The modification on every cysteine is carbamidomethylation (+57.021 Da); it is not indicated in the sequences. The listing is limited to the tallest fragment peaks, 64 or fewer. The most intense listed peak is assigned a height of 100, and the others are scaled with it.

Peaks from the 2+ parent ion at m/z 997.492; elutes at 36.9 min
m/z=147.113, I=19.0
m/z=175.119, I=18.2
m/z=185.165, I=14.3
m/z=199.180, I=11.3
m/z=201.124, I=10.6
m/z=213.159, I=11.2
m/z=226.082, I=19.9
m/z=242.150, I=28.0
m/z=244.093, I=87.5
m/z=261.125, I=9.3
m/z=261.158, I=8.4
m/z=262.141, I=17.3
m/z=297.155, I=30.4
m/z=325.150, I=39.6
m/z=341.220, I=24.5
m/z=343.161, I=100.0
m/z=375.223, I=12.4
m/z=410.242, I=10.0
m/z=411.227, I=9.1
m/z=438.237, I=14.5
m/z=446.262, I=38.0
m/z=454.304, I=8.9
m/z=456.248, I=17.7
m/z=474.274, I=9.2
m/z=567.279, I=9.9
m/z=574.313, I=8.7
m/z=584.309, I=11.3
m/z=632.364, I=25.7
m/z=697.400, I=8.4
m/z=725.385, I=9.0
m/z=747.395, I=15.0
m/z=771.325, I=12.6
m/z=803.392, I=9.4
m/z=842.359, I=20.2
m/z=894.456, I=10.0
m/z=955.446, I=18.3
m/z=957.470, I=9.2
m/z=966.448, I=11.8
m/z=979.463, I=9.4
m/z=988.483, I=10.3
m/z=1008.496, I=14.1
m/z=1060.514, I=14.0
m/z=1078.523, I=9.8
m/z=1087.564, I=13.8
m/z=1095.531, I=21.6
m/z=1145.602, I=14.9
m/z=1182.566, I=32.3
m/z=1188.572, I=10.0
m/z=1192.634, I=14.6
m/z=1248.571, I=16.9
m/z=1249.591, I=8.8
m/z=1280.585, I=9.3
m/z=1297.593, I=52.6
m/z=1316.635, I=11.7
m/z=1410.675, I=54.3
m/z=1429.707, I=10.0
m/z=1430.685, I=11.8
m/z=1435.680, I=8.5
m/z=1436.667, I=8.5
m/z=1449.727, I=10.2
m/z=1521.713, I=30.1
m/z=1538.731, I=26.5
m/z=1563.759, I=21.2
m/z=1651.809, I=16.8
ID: ENVIQLDSSNFDSVALDK
Assignment confidence: 0.99
Mods: none
Chemical formula: C85H136N22O33
Theoretical neutral mass: 1992.9640 Da
Intensity explained: 65%
Backbone bonds with an ion: 15 of 17
Peaks accounted for: 343.16 -> b3; 244.09 -> b2; 1410.68 -> y13; 1297.59 -> y12; 325.15 -> b3-H2O; 446.26 -> y4; 1182.57 -> y11; 1521.71 -> y14-NH3; 242.15 -> internal-IQ; 1538.73 -> y14; 632.36 -> y6; 341.22 -> internal-VIQ; 1095.53 -> y10; 226.08 -> b2-H2O; 147.11 -> y1; 456.25 -> b4; 262.14 -> y2; 1651.81 -> y15; 747.40 -> y7; 438.24 -> b4-H2O; 185.17 -> internal-VI-CO; 1008.50 -> y9; 375.22 -> y3; 584.31 -> b5; 213.16 -> internal-VI; 988.48 -> precursor-H2O^2; 894.46 -> y8; 567.28 -> b5-NH3; 454.30 -> internal-VIQL

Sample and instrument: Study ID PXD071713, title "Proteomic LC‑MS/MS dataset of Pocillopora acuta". The sample was sourced from Pocillopora acuta. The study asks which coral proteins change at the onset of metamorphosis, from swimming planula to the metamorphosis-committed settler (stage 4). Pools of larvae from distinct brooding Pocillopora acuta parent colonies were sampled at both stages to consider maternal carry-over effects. Sample details: material: whole larvae (pool of 10); time: stage 4 settler. The peptides come from proteins digested with trypsin. Fragmentation by HCD; spectra measured on Q Exactive HF.